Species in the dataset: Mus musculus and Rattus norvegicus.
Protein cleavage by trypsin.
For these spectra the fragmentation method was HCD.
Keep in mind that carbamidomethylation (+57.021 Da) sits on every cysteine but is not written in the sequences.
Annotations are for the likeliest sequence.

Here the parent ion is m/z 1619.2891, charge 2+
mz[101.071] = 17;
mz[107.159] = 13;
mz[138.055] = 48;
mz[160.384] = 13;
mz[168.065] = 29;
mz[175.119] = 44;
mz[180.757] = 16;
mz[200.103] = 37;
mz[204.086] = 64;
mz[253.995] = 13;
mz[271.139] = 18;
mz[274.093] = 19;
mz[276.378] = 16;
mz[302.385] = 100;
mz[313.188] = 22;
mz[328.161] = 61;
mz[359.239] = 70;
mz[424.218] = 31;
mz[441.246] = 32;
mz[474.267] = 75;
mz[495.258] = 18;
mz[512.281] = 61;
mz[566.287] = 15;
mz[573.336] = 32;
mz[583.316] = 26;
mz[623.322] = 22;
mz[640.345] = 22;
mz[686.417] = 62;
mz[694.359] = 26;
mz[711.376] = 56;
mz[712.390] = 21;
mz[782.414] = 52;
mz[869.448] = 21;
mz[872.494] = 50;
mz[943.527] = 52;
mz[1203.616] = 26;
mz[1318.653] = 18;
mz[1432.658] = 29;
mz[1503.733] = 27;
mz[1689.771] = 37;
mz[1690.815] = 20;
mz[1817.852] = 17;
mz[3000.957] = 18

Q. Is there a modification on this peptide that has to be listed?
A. None to report.

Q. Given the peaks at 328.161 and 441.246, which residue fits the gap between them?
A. The match is leucine or isoleucine (L/I): gap 113.085, residue mass 113.084.

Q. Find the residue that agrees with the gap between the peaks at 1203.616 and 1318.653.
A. It works out to 115.037, which fits aspartate (D) (residue mass 115.027).

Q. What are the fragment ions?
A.
- imm(Q), 101.071
- y(1), 175.119
- b(2), 200.103
- AQA internal, 271.139
- QLA internal, 313.188
- b(3), 328.161
- y(3), 359.239
- b(4)-NH3, 424.218
- b(4), 441.246
- y(4), 474.267
- b(5)-NH3, 495.258
- b(5), 512.281
- y(5), 573.336
- b(6)-NH3, 623.322
- b(6), 640.345
- y(6), 686.417
- b(7)-NH3, 694.359
- b(7), 711.376
- b(7)+i, 712.390
- b(8), 782.414
- b(9), 869.448
- y(7), 872.494
- y(8), 943.527
- y(10), 1203.616
- y(11), 1318.653
- y(13), 1503.733
- y(15), 1689.771
- y(16), 1817.852

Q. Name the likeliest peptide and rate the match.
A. AQQLAQAASLYQFQADANDMEAWLVDALR
Confidence in the match: 99%
Close rivals: n/a

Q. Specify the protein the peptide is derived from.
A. Spectrin beta chain (Sptbn2, Q68FG2, Mus musculus), residues 740 to 768.

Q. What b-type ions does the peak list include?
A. b2, b3, b4, b5, b6, b7, b8 and b9.

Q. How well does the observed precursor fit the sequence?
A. The calculated m/z comes out at 1619.2853, for an error of +2.3 ppm.

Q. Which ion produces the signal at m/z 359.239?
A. The peak at m/z 359.239 belongs to y(3), i.e. the last 3 residues (ALR), charge 1+.